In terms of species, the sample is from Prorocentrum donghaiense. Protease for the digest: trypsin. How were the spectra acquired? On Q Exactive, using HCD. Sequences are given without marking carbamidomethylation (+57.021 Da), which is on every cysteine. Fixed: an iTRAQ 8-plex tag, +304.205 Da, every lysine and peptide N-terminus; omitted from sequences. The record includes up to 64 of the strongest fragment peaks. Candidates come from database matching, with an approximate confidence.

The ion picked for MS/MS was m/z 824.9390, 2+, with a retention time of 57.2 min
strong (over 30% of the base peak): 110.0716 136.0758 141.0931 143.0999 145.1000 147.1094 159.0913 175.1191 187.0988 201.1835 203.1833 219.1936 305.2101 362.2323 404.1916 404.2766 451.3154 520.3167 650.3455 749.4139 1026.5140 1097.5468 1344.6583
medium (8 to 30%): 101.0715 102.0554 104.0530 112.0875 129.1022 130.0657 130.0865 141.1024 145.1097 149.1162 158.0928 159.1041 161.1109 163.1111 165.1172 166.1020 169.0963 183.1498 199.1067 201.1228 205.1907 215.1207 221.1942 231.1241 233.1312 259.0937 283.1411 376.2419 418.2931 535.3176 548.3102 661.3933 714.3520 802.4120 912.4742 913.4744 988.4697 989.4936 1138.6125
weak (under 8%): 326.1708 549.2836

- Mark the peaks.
  175.12 -> y(1) +R, 404.19 -> y(3) +ND, 802.41 -> y(7), 988.47 -> y(8) +W, 362.23 -> b(1) +G, 548.31 -> b(2) +W, 661.39 -> b(3) +I, 158.09 -> y(1)-NH3, 520.32 -> a(2), 112.09 -> R-NH3 immonium, 159.09 -> W immonium, 305.21 -> tag ion

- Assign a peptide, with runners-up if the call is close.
  GWIWLVADNDR
Chance of being right: 99%